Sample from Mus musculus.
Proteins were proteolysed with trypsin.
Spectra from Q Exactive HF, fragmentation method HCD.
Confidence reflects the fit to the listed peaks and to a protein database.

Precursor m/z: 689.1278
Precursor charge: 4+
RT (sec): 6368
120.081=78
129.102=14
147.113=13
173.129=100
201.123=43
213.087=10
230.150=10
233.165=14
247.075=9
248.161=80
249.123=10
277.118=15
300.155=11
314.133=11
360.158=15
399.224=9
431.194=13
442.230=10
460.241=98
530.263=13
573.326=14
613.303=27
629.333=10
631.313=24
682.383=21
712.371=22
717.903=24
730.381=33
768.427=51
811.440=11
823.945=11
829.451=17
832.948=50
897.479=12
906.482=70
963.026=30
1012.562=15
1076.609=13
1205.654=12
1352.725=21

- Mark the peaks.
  [(147.113, "y1"), (248.161, "y2"), (460.241, "y4"), (573.326, "y5"), (682.383, "y12(2+)"), (717.903, "y13(2+)"), (768.427, "y14(2+)"), (832.948, "y15(2+)"), (963.026, "y17(2+)"), (1012.562, "y18(2+)"), (201.123, "b2"), (631.313, "b6"), (730.381, "b7"), (829.451, "b8"), (129.102, "y1-H2O"), (230.150, "y2-H2O"), (442.230, "y4-H2O"), (823.945, "y15-H2O(2+)"), (897.479, "y16-H2O(2+)"), (613.303, "b6-H2O"), (712.371, "b7-H2O"), (811.440, "b8-H2O"), (173.129, "a2"), (213.087, "internal-PD"), (247.075, "internal-MD"), (249.123, "internal-FE-CO"), (277.118, "internal-FE"), (300.155, "internal-DLA"), (314.133, "internal-PDT"), (360.158, "internal-MDL"), (399.224, "internal-DLAV"), (431.194, "internal-MDLA"), (120.081, "immonium F")]

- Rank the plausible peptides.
  TVMDLAVVLFETATLRSGYLLPDTK
Estimated probability: 98%

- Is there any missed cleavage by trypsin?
  1, after R16.